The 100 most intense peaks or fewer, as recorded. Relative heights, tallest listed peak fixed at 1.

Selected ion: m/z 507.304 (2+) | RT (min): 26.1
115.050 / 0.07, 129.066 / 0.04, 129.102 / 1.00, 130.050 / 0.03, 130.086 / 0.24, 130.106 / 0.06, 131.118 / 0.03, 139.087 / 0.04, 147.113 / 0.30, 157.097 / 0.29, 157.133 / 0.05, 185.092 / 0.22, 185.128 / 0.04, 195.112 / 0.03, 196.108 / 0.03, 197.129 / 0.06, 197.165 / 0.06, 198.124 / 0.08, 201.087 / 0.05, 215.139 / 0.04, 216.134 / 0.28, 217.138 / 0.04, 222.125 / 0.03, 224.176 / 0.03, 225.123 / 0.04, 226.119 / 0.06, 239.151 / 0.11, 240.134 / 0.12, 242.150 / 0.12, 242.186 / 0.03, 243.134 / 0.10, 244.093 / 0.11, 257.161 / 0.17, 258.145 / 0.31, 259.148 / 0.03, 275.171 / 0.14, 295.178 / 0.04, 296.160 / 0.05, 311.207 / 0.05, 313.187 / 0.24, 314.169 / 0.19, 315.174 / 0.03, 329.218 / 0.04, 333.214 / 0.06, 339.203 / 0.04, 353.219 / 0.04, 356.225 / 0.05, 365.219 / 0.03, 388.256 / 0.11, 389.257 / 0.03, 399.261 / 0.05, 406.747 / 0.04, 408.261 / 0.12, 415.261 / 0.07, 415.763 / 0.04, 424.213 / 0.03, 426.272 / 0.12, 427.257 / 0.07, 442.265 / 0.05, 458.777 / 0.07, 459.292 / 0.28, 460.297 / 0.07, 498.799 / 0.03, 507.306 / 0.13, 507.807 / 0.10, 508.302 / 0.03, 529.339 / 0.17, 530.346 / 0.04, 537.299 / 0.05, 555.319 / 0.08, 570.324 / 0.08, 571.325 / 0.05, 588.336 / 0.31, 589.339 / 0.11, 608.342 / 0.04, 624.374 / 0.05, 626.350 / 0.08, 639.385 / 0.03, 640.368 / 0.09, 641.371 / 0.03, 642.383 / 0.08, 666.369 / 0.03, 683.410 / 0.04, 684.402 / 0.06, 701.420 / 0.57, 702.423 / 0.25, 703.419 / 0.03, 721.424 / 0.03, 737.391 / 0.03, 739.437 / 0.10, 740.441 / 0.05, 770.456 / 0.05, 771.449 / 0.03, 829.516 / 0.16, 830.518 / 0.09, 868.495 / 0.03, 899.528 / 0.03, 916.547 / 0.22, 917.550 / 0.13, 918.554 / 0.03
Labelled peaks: y1-H2O at 129.10 | y6 at 701.42 | y5 at 588.34 | y2-NH3 at 258.15 | y1 at 147.11 | a2 at 157.10 | y4 at 459.29 | internal SK at 216.13 | y6 13C at 702.42 | y1-NH3 at 130.09 | b3 at 313.19 | b2 at 185.09 | y8 at 916.55 | internal LEA at 314.17 | y2-H2O at 257.16 | y7 at 829.52 | y2 at 275.17 | y8 13C at 917.55 | precursor(2+) at 507.31 | b4-H2O at 408.26 | b4 at 426.27 | internal LQ at 242.15 | y5 13C at 589.34 | y3 at 388.26 | b7 at 739.44 | internal LE at 243.13 | precursor(2+) 13C at 507.81 | y7 13C at 830.52 | y5-H2O at 570.32 | b5 at 555.32 | b6 at 626.35 | internal SK-H2O at 198.12 | y4 13C at 460.30 | y7(2+) at 415.26 | internal LEAL at 427.26 | y8(2+) at 458.78 | y1-H2O 13C at 130.11 | internal SKL-H2O at 311.21 | b3-NH3 at 296.16 | b5-H2O at 537.30 | internal EA at 201.09 | y4-NH3 at 442.27 | y5-H2O 13C at 571.33 | b7 13C at 740.44 | internal AL-CO at 157.13 | internal AL at 185.13 | y6-H2O at 683.41 | y7(2+) 13C at 415.76 | internal LE-H2O at 225.12 | b3-H2O at 295.18 | b6-H2O at 608.34 | y7-NH3(2+) at 406.75 | internal SK 13C at 217.14 | internal SKL at 329.22 | internal LE-CO at 215.14 | y2-NH3 13C at 259.15 | y3 13C at 389.26 | y8 13C2 at 918.55 | internal LEA 13C at 315.17 | b7-H2O at 721.42 | y8-NH3 at 899.53 | internal KL at 242.19
Best candidate: PSKLEALQK - 0.99
Modified residues: none
Monoisotopic mass: 1012.5917 Da
Share of listed intensity explained: 80%
Bond coverage: 8 of 8
Organism: Homo sapiens
Observed mass: 1012.593 Da
Order taken from the database: none

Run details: This sample is of Homo sapiens origin. Fragmentation was done with HCD.